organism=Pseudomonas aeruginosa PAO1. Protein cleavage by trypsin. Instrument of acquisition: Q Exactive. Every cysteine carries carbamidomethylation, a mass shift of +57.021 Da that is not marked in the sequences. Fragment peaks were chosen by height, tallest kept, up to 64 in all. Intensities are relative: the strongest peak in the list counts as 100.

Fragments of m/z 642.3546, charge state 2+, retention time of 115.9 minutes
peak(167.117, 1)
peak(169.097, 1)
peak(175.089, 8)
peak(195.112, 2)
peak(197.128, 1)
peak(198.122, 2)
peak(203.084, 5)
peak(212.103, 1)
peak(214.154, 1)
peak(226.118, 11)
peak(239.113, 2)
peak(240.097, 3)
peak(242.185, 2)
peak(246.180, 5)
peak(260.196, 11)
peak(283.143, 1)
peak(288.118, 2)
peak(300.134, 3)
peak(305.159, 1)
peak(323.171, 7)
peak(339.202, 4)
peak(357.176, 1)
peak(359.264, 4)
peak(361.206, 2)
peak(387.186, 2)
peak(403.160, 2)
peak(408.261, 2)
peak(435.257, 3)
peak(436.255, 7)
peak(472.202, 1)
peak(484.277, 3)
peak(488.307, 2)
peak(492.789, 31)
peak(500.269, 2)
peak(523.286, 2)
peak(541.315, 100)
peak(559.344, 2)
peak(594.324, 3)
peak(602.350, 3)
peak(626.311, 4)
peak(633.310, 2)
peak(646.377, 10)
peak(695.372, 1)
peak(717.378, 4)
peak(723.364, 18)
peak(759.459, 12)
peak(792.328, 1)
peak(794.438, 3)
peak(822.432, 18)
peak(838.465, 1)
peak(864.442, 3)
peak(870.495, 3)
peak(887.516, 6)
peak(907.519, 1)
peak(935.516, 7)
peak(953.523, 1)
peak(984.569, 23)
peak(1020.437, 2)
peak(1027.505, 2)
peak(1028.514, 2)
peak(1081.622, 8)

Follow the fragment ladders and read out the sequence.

In neutral form, the 2+ precursor at m/z 642.3546 has a mass of 1282.695 Da.

y series, read from the C-terminus, beginning at water plus a proton (19.018):
y2 260.196: +241.178 = maybe K + L/I; order not shown
y3 359.264: +99.068 = V
y4 488.307: +129.043 = E
y5 559.344: +71.037 = A
y6 646.377: +87.033 = S
y7 759.459: +113.082 = L/I
y8 887.516: +128.057 = Q
y9 984.569: +97.053 = P
y10 1081.622: +97.053 = P
Beyond the last y ion, up to the whole peptide (MH+): 202.08 = maybe A + M, or T + T; order not shown

b series, reading in from the N-terminus, initial value a proton (1.007):
b2 203.084: +202.077 = maybe A + M, or D + S, or T + T; order not shown
b3 300.134: +97.050 = P

Combined: <gap 202.077>PPQLSAEV<gap 241.178>. These steps give only the mass of each gap. L stands for leucine or isoleucine, which have the same mass.

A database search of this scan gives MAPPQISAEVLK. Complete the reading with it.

- MA: calculated 202.078, observed 202.077
- LK: calculated 241.179, observed 241.178
Peptide mass: 1282.696 Da (calculated).

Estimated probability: 99%
Peaks accounted for:
ion	m/z
internal PP-CO	167.117
internal AP	169.097
a(2)	175.089
internal PP	195.112
internal PQ-CO	198.122
b(2)	203.084
internal PQ	226.118
y(2)-H2O	242.185
y(2)	260.196
internal SAE	288.118
b(3)	300.134
internal PPQ	323.171
internal PQI	339.202
y(3)	359.264
internal SAEV	387.186
y(8)-H2O 2+	435.257
internal PPQI	436.255
y(9)-NH3 2+	484.277
y(4)	488.307
y(9) 2+	492.789
internal PPQIS	523.286
y(10) 2+	541.315
y(5)	559.344
internal PPQISA	594.324
internal PQISAE	626.311
y(6)	646.377
y(7)	759.459
y(8)-NH3	870.495
y(8)	887.516
y(9)	984.569
y(10)	1081.622
Probable second peptide in the scan: QQYFDGALDVK (2+, m/z 642.32): y(2) 246.180, y(3) 361.206, y(6) 602.350, y(7) 717.378, y(8) 864.442, y(9) 1027.505